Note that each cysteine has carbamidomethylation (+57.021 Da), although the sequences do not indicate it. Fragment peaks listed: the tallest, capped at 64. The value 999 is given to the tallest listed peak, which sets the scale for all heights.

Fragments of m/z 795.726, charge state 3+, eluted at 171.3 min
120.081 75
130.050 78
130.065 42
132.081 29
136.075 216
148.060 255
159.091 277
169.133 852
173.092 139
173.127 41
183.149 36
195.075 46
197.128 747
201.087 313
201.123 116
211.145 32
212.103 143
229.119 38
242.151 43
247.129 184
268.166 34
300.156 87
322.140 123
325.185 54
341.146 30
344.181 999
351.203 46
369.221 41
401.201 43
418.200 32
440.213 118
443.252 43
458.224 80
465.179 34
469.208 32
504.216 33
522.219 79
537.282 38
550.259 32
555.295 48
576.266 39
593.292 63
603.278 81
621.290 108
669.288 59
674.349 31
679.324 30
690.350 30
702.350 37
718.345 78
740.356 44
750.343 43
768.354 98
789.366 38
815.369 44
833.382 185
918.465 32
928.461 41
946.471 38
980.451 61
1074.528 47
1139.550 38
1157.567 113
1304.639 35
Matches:
  AEVTGYFPLGTWYDLQTVPVE (confidence 0.99)
Modified residues: none
Formula: C113H161N23O34
Share of listed intensity explained: 78%
Bonds covered: 10 of 20
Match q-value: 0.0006
Protein: Lysosomal alpha-glucosidase (GAA, P10253)
Species: Homo sapiens
Termini: one end was not made by the enzyme
Assignments: 120.081 = Imm-F, 130.050 = y1-H2O, 136.075 = Imm-Y, 148.060 = y1, 159.091 = Imm-W, 169.133 = int VP-CO, 173.092 = a2, 173.127 = int VT-CO, 183.149 = int PL-CO, 197.128 = int VP, 201.087 = b2, 201.123 = int VT, 211.145 = int PL, 229.119 = y2-H2O, 242.151 = int LQ, 247.129 = y2, 268.166 = int PLG, 300.156 = b3, 322.140 = int TGY, 344.181 = y3, 401.201 = b4, 440.213 = b5-H2O, 443.252 = y4, 458.224 = b5, 465.179 = int WYD, 469.208 = int TGYF, 555.295 = int PLGTW, 593.292 = a6, 603.278 = b6-H2O, 621.290 = b6, 740.356 = a7, 750.343 = b7-H2O, 768.354 = b7, 1304.639 = b12-H2O

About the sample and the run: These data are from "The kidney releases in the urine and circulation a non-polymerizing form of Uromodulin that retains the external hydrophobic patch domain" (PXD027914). Sample from Homo sapiens. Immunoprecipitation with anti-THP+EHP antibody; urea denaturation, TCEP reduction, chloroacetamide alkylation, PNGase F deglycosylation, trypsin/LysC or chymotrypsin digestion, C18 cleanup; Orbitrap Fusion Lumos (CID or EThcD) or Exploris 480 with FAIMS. Sample conditions: material: urine; method: Orbitrap Exploris 480, FAIMS 3 compensation voltages, 180 min gradient. Enzymatic digestion was performed using trypsin. Peptides were fragmented with HCD.